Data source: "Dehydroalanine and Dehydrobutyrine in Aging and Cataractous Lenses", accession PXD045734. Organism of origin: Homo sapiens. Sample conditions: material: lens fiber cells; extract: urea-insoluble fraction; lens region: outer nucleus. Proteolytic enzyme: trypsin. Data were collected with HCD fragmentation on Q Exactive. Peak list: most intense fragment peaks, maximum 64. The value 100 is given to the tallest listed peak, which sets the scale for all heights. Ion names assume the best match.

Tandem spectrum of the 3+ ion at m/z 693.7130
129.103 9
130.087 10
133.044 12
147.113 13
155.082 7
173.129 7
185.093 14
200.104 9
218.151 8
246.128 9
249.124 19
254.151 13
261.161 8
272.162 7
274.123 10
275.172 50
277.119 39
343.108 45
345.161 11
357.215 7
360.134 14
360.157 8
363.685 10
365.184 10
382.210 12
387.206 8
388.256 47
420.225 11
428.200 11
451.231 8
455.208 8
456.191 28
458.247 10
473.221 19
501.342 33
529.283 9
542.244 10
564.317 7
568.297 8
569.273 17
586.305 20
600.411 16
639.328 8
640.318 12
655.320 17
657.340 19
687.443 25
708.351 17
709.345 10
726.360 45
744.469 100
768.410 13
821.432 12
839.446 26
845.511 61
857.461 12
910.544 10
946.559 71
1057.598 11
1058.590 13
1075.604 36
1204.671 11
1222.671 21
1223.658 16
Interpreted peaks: 147.113 y1 +K | 218.151 y2 +A | 275.172 y3 +G | 388.256 y4 +L | 501.342 y5 +L | 600.411 y6 +V | 687.443 y7 +S | 744.469 y8 +G | 845.511 y9 +T | 946.559 y10 +T | 1075.604 y11 +E | 1222.671 y12 +F | 200.104 b2 +QA | 360.134 b3 +C[+57.0215] | 473.221 b4 +I | 586.305 b5 +L | 657.340 b6 +A | 857.461 b8 +SI | 129.103 y1-H2O | 130.087 y1-NH3 | 1057.598 y11-H2O | 1204.671 y12-H2O | 343.108 b3-NH3 | 455.208 b4-H2O | 456.191 b4-NH3 | 568.297 b5-H2O | 569.273 b5-NH3 | 639.328 b6-H2O | 640.318 b6-NH3 | 726.360 b7-H2O | 839.446 b8-H2O | 246.128 internal C[+57.0215]I-CO | 249.124 internal FE-CO | 254.151 internal LAS-H2O | 261.161 internal IF | 272.162 internal LAS | 274.123 internal C[+57.0215]I | 277.119 internal FE | 345.161 internal AC[+57.0215]I | 357.215 internal GSVL | 387.206 internal C[+57.0215]IL | 458.247 internal AC[+57.0215]IL | 133.044 C(cam) immonium
Candidate peptides: {"QAC[+57.0215]ILASIFETTGSVLLGAK": "99%"}
PTMs: carbamidomethylation on C3
Chemical formula: C92H155N23O29S
Theoretical neutral mass: 2078.1082 Da
Mass error: +4.3 ppm
Intensity explained: 81%
Backbone bonds with an ion: 17 of 19
Residues the ladder does not order: Q1-A2, S7-I8